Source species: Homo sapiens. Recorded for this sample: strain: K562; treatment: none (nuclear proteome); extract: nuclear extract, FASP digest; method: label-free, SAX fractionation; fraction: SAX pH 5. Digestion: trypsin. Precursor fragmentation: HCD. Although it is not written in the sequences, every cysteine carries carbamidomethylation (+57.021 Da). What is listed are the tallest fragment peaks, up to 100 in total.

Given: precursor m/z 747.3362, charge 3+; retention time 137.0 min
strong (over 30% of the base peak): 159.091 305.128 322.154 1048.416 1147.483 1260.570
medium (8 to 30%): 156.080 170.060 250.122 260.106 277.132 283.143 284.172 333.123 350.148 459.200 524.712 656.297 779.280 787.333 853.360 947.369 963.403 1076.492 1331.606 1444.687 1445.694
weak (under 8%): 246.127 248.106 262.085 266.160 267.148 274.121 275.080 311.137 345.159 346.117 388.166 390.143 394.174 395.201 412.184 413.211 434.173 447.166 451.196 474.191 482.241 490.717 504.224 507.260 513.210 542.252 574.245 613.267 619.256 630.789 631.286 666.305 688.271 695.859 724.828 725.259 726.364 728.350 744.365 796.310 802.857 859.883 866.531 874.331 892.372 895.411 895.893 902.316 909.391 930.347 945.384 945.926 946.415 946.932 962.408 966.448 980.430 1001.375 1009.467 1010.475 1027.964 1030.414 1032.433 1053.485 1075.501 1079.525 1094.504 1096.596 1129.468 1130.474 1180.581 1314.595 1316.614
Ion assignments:
  284.172 y2 +HK
  413.211 y3 +E
  542.252 y4 +E
  656.297 y5 +N
  787.333 y6 +M
  394.174 y6^2
  947.369 y7 +C
  474.191 y7^2
  1048.416 y8 +T
  524.712 y8^2
  1147.483 y9 +V
  574.245 y9^2
  1260.570 y10 +L
  630.789 y10^2
  1331.606 y11 +A
  666.305 y11^2
  1444.687 y12 +L
  802.857 y13^2 +C
  859.883 y14^2 +N
  895.411 y15^2 +A
  945.926 y16^2 +T
  350.148 b2 +WY
  451.196 b3 +T
  796.310 b6 +ANC
  909.391 b7 +L
  980.430 b8 +A
  266.160 y2-18
  267.148 y2-17
  395.201 y3-18
  930.347 y7-17
  1030.414 y8-18
  1129.468 y9-18
  504.224 b4-18
  619.256 b5-17
  779.280 b6-17
  892.372 b7-17
  962.408 b8-18
  963.403 b8-17
  1075.501 b9-18
  1076.492 b9-17
  322.154 a2
  246.127 internal-CL-28
  262.085 internal-TC
  274.121 internal-CL
  275.080 internal-NC
  345.159 internal-CLA
  346.117 internal-ANC
  388.166 internal-NCL
  447.166 internal-TANC
  459.200 internal-ANCL
  159.091 imm(W)
  1445.694 y12+i
Candidate: WYTANCLALVTCMNEEHK (prob. 99%)
Modifications: only the fixed ones
Elemental formula: C96H146N26O30S3
Neutral mass: 2238.987 Da
Order not shown by the fragments: W1-Y2, H17-K18